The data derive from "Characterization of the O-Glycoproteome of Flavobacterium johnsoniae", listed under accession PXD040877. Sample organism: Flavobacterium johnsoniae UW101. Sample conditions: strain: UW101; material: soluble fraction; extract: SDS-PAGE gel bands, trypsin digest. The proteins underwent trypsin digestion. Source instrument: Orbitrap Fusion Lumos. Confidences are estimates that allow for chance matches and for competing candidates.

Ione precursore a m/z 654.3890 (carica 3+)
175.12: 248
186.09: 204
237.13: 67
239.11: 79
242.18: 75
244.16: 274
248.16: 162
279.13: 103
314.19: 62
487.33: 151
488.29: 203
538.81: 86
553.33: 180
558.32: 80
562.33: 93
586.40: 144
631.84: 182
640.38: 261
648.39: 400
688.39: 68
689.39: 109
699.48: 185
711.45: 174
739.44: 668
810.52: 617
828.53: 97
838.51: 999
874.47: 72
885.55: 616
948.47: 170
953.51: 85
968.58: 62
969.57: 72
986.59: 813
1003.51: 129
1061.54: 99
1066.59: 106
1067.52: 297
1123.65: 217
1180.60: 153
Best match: VIRDGVVVHTGELVALKR - 99%
Calculated monoisotopic mass: 1960.1582 Da | Share of listed intensity explained: 77% | Bonds covered: 10 of 17 | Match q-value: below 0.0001 | Organism: Flavobacterium johnsoniae | Order not shown by the fragments: V1-V6, A15-K17
Peak identities:
175.12: 248 y1
186.09: 204 ?
237.13: 67 int(VH)
239.11: 79 int(HT)
242.18: 75 int(LK)
244.16: 274 ?
248.16: 162 ?
279.13: 103 ?
314.19: 62 ?
487.33: 151 y4
488.29: 203 b9(2+)
538.81: 86 b10(2+)
553.33: 180 y10-18(2+)
558.32: 80 b11-18(2+)
562.33: 93 y10(2+)
586.40: 144 y5
631.84: 182 b12(2+)
640.38: 261 b6
648.39: 400 p-18(3+)
688.39: 68 b13(2+)
689.39: 109 ?
699.48: 185 y6
711.45: 174 a7
739.44: 668 b7
810.52: 617 y7-18
828.53: 97 y7
838.51: 999 b8
874.47: 72 ?
885.55: 616 y8
948.47: 170 ?
953.51: 85 ?
968.58: 62 y9-18
969.57: 72 y9-17
986.59: 813 y9
1003.51: 129 ?
1061.54: 99 ?
1066.59: 106 ?
1067.52: 297 ?
1123.65: 217 y10
1180.60: 153 ?